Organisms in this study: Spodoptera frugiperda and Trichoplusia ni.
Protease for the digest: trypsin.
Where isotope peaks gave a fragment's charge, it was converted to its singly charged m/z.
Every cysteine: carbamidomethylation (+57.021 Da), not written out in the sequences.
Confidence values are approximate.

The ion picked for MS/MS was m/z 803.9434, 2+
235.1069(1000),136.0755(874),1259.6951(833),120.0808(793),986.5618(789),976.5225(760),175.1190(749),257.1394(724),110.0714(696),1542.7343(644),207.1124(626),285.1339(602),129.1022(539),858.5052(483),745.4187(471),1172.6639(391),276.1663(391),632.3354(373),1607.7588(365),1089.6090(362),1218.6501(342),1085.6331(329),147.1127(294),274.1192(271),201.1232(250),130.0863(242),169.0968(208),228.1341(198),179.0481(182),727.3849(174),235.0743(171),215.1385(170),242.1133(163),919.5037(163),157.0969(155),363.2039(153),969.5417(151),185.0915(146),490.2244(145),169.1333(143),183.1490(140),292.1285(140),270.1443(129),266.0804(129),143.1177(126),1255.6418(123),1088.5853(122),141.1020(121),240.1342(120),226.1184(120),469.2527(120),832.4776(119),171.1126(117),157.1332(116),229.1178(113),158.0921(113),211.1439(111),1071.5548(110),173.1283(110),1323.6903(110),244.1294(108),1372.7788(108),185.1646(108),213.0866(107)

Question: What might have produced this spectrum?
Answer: YAISSVQLINLETR [very strong]

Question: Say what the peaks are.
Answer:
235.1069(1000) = b2,136.0755(874) = imm. Y,1259.6951(833) = y11,120.0808(793) = n/a,986.5618(789) = y8,976.5225(760) = n/a,175.1190(749) = y1,257.1394(724) = n/a,110.0714(696) = n/a,1542.7343(644) = n/a,207.1124(626) = a2,285.1339(602) = n/a,129.1022(539) = n/a,858.5052(483) = y7,745.4187(471) = y6,1172.6639(391) = y10,276.1663(391) = y2,632.3354(373) = y5,1607.7588(365) = n/a,1089.6090(362) = n/a,1218.6501(342) = n/a,1085.6331(329) = y9,147.1127(294) = n/a,274.1192(271) = n/a,201.1232(250) = int. IS,130.0863(242) = n/a,169.0968(208) = n/a,228.1341(198) = int. VQ,179.0481(182) = n/a,727.3849(174) = n/a,235.0743(171) = n/a,215.1385(170) = n/a,242.1133(163) = n/a,919.5037(163) = n/a,157.0969(155) = n/a,363.2039(153) = n/a,969.5417(151) = y8-NH3,185.0915(146) = n/a,490.2244(145) = n/a,169.1333(143) = n/a,183.1490(140) = n/a,292.1285(140) = n/a,270.1443(129) = n/a,266.0804(129) = n/a,143.1177(126) = n/a,1255.6418(123) = n/a,1088.5853(122) = n/a,141.1020(121) = n/a,240.1342(120) = n/a,226.1184(120) = n/a,469.2527(120) = n/a,832.4776(119) = n/a,171.1126(117) = n/a,157.1332(116) = n/a,229.1178(113) = n/a,158.0921(113) = y1-NH3,211.1439(111) = n/a,1071.5548(110) = n/a,173.1283(110) = int. IS-CO,1323.6903(110) = n/a,244.1294(108) = n/a,1372.7788(108) = y12,185.1646(108) = n/a,213.0866(107) = n/a

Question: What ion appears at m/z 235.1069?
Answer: The ion b2 accounts for m/z 235.1069: the first 2 residues (YA), charge 1+.

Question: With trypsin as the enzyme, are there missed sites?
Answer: The peptide contains none.